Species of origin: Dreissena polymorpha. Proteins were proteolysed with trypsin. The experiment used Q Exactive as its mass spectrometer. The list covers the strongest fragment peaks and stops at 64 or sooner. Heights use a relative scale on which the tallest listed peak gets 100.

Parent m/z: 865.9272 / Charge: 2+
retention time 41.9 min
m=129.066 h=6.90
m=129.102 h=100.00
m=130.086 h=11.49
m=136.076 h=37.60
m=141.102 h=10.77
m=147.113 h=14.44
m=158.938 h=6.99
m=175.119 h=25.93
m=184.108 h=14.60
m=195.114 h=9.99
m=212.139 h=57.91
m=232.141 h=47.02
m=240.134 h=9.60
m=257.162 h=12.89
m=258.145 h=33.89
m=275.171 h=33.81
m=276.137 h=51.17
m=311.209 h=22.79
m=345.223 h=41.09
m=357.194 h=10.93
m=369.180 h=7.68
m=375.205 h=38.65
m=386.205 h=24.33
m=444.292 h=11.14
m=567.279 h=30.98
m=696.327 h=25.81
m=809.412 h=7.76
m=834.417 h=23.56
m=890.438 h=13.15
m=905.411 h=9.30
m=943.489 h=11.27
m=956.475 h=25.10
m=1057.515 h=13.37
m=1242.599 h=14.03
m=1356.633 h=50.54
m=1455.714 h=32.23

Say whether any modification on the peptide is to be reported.
Yes, it has oxidation on M1.

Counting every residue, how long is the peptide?
14 amino acid residues.

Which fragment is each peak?
ion	m/z
y1+ +K	147.113
y2+ +Q	275.171
y4+ +YE	567.279
y5+ +E	696.327
y6+ +L	809.412
y7+ +F	956.475
y8+ +T	1057.515
y10+ +GQ	1242.599
y11+ +N	1356.633
y12+ +V	1455.714
b2+ +M[+15.9949]K	276.137
b3+ +V	375.205
y1-H2O+	129.102
y1-NH3+	130.086
y2-H2O+	257.162
y2-NH3+	258.145
y3-H2O+	386.205
b2-CH4SO+	212.139
b3-CH4SO+	311.209
b3-H2O+	357.194
b8-NH3+	905.411
immonium Y	136.076

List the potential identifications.
M[+15.9949]KVNGQTFLEYEQK
Confidence: 0.99

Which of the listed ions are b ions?
b2 and b3.